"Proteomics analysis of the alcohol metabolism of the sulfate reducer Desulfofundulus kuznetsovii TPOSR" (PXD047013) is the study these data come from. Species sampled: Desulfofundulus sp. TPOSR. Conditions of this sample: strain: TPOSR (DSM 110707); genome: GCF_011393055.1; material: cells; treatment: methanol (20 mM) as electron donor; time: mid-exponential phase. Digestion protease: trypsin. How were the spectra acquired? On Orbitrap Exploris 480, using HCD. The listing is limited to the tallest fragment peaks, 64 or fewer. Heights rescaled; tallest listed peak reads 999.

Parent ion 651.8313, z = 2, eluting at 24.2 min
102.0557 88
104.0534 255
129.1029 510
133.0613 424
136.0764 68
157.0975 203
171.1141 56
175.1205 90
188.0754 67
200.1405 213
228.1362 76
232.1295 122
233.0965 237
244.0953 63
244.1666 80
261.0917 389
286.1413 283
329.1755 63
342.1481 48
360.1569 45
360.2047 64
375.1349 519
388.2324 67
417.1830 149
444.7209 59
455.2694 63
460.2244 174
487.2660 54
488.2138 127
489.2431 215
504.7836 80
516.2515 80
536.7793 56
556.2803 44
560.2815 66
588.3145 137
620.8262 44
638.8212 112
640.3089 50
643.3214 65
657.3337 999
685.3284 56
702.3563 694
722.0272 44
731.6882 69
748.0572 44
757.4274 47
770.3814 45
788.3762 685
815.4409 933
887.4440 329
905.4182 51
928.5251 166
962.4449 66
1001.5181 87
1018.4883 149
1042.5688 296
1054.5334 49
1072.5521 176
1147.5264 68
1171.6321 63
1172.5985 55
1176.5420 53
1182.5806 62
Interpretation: MENIINVENAR [0.99]
Elemental formula: C53H91N17O19S
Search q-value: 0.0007
Protein: Type II toxin-antitoxin system prevent-host-death family antitoxin (GFC01_16095, A0A6N7IV27)
Precursor neutral mass: 1301.648 Da
Order taken from the database: M1-E2, N9-A10
Fragment matches: 102.0557 imm(E); 104.0534 imm(M); 175.1205 y1; 200.1405 int NI-CO; 228.1362 int NI; 233.0965 a2; 244.0953 int EN; 261.0917 b2; 360.2047 y3; 375.1349 b3; 489.2431 y4; 588.3145 y5; 643.3214 parent-NH3(2+); 685.3284 y6-NH3; 702.3563 y6; 815.4409 y7; 928.5251 y8; 1042.5688 y9